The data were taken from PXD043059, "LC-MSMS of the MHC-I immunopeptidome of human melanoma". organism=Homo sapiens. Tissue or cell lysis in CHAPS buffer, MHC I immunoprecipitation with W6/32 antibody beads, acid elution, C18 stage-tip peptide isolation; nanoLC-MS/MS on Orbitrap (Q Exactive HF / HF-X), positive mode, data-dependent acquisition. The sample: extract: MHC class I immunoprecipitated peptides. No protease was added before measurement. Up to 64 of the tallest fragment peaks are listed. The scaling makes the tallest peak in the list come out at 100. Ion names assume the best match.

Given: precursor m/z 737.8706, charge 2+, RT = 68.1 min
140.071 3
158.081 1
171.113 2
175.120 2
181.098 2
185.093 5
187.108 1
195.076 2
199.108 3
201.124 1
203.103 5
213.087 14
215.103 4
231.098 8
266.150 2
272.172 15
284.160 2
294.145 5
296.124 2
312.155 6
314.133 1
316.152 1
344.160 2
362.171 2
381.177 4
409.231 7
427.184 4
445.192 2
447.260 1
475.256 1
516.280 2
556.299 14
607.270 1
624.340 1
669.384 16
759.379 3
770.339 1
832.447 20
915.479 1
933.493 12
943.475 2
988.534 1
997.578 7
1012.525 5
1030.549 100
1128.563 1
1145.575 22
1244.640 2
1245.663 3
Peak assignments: 175.120 (y1 +R); 272.172 (y2 +P); 409.231 (y3 +H); 556.299 (y4 +F); 669.384 (y5 +I); 832.447 (y6 +Y); 933.493 (y7 +T); 1030.549 (y8 +P); 1145.575 (y9 +D); 1244.640 (y10 +V); 231.098 (b2 +ET); 445.192 (b4 +VD); 915.479 (y7-H2O); 213.087 (b2-H2O); 312.155 (b3-H2O); 427.184 (b4-H2O); 203.103 (a2); 171.113 (internal PT-CO); 181.098 (internal PT-H2O); 187.108 (internal VD-CO); 199.108 (internal PT); 201.124 (internal TV); 215.103 (internal VD); 296.124 (internal DPT-H2O); 314.133 (internal DPT); 316.152 (internal TVD); 344.160 (internal PTY-H2O); 362.171 (internal PTY); 475.256 (internal PTYI); 759.379 (internal PTYIFH)
Match: ETVDPTYIFHPR [99%]
PTMs: none; Elemental formula: C68H99N17O20; Error: +1.0 ppm; Share of listed intensity explained: 84%; From protein: Ubiquitin conjugation factor E4 B (UBE4B, O95155); Location: 704-715; Organism: Homo sapiens; Order not shown by the fragments: E1-T2